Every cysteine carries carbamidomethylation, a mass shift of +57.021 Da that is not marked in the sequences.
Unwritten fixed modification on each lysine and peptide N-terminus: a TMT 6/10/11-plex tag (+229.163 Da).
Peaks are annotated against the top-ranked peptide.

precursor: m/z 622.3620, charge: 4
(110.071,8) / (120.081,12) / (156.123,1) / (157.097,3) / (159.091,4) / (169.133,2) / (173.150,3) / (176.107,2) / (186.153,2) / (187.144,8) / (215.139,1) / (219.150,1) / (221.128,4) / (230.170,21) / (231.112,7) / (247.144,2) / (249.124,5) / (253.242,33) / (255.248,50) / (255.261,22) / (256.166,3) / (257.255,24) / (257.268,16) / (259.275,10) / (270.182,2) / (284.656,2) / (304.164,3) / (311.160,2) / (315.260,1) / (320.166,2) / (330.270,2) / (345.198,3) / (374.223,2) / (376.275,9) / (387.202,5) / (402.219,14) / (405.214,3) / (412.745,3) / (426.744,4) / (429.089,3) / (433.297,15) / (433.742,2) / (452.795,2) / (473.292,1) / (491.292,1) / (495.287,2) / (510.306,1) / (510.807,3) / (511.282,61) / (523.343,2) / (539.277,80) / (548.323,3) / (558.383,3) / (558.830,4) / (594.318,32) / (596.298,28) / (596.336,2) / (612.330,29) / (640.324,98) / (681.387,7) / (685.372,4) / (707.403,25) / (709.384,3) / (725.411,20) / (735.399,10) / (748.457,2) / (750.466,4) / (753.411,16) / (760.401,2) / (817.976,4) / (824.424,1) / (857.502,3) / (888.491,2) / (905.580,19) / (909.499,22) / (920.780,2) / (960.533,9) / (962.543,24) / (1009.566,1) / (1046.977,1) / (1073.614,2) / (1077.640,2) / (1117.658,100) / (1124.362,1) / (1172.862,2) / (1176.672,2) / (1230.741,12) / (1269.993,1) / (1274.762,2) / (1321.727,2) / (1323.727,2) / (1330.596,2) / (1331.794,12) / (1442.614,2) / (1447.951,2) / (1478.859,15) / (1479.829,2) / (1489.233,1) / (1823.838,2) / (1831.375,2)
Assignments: y1 = 376.275 | y2 = 433.297 | y3 = 548.323 | y4 = 905.580 | y5 2+ = 510.807 | y6 = 1117.658 | y7 = 1230.741 | y8 = 1331.794 | y9 = 1478.859 | y11 2+ = 817.976 | b1 = 345.198 | b2 = 402.219 | b3 = 539.277 | b4 = 640.324 | b5 = 753.411 | b6 2+ = 426.744 | b7 = 909.499 | b5-H2O = 735.399 | a2 = 374.223 | a3 = 511.282 | a4 = 612.330 | a5 = 725.411 | int VG = 157.097 | int TI-CO = 187.144 | int TI = 215.139 | int VF-CO = 219.150 | int FT-CO = 221.128 | int FT-H2O = 231.112 | int VF = 247.144 | int FT = 249.124 | int VGV = 256.166 | int IVG = 270.182 | int GVF = 304.164 | int GVFT = 405.214 | int DK = 473.292 | int PDKD = 685.372 | immonium H = 110.071 | immonium F = 120.081 | cleaved tag = 230.170
Rank 1: DGHTIVGVFTIPDKDGK [99%]
PTMs: only the fixed ones; Chemical formula: C104[13C]12H187N24[15N]3O32; Monoisotopic mass: 2485.4149 Da; Precursor error: +1.6 ppm; Organism: Cyprinodon variegatus; Order taken from the database: none

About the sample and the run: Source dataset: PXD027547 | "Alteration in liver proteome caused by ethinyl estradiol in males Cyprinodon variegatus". Sample source (organism): Cyprinodon variegatus. Conditions of this sample: run type: fraction series; material: liver; sex: male; TMT mix: 5 ethinyl estradiol 100 ng/L pools and 5 solvent control (DMSO) pools; time: 7 days exposure. Proteins were subjected to digestion with trypsin. The spectra were recorded on LTQ Orbitrap Elite.